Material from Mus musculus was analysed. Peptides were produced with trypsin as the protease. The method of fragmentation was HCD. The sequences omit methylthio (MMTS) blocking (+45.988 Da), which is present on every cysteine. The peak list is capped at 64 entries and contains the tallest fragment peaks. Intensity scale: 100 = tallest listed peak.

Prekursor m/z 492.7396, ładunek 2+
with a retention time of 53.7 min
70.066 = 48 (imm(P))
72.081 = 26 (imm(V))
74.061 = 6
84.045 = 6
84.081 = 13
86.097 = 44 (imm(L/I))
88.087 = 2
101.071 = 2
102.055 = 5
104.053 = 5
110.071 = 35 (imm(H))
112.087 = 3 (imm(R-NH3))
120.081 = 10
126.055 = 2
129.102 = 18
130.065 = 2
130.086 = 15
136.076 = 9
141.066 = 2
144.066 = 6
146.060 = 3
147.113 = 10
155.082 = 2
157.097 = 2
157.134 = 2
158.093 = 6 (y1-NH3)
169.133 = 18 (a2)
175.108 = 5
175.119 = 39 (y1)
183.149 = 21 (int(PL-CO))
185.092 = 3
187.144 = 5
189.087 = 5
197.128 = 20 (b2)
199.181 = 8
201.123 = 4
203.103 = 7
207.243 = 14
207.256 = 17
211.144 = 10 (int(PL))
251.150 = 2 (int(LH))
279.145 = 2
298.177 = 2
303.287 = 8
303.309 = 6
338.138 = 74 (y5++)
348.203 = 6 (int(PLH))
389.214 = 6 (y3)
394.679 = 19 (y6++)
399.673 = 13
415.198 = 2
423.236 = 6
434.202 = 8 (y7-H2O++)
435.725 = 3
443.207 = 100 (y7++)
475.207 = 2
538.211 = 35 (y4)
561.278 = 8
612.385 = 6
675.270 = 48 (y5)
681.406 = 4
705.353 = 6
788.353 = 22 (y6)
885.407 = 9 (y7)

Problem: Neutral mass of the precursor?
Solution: The value is 983.465 Da, the product of (m/z − 1.00728) and 2.

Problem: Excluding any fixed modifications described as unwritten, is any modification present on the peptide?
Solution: The answer is no.

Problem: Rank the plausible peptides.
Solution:
  VPLHCVDR (prob. 99%)

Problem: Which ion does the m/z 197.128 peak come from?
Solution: You are looking at b2 at m/z 197.128, which corresponds to the first 2 residues (VP), charge 1+.

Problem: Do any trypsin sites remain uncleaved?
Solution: No, none.